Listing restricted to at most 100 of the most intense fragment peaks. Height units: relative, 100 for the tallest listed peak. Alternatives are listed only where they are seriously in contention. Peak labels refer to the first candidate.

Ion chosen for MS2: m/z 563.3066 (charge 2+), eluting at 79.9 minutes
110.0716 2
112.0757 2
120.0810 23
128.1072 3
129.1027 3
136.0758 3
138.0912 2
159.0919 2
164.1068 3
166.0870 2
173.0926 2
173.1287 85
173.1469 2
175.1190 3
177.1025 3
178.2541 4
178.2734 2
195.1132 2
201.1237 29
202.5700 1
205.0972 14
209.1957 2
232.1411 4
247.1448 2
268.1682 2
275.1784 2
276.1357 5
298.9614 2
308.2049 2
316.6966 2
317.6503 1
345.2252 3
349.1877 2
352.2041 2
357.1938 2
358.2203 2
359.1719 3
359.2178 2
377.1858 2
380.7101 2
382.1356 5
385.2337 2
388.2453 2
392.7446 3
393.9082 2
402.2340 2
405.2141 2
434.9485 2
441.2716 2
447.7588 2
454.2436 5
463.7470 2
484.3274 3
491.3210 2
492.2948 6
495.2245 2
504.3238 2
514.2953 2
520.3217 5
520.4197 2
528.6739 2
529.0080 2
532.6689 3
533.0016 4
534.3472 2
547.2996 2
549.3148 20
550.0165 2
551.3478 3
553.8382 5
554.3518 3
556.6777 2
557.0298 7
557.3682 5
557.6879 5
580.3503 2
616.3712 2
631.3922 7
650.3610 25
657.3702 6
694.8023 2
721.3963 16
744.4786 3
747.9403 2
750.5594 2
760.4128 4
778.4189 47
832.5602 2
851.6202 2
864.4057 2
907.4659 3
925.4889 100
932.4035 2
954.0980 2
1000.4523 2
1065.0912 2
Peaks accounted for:
m/z 120.0810: imm F
m/z 173.0926: int. AT
m/z 173.1287: a2
m/z 175.1190: y1
m/z 177.1025: int. FG-CO
m/z 201.1237: b2
m/z 205.0972: int. FG
m/z 232.1411: y2
m/z 247.1448: int. VF
m/z 276.1357: int. FGA
m/z 345.2252: y3
m/z 380.7101: y8-H2O++
m/z 405.2141: b4
m/z 454.2436: y9-H2O++
m/z 492.2948: y4
m/z 549.3148: y5
m/z 650.3610: y6
m/z 721.3963: y7
m/z 760.4128: y8-H2O
m/z 778.4189: y8
m/z 925.4889: y9
Proposed peptides:
* TVFGATGFLGR (confidence 99%)
Modified residues: none
Elemental formula: C52H80N14O14
Precursor error: +0.7 ppm
Source protein: NADH dehydrogenase [ubiquinone] 1 alpha subcomplex subunit 9, mitochondrial (NDUFA9, Q16795)
Position in protein: 57-67
Residues whose order the peaks leave open: T1-V2

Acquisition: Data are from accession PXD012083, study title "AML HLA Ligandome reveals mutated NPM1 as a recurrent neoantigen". The biological source of the sample is Homo sapiens. Experimental condition: clinical group: acute myeloid leukemia; extract: HLA-bound peptides (immunoprecipitation). Digestion enzyme: none used. Fragmentation by HCD.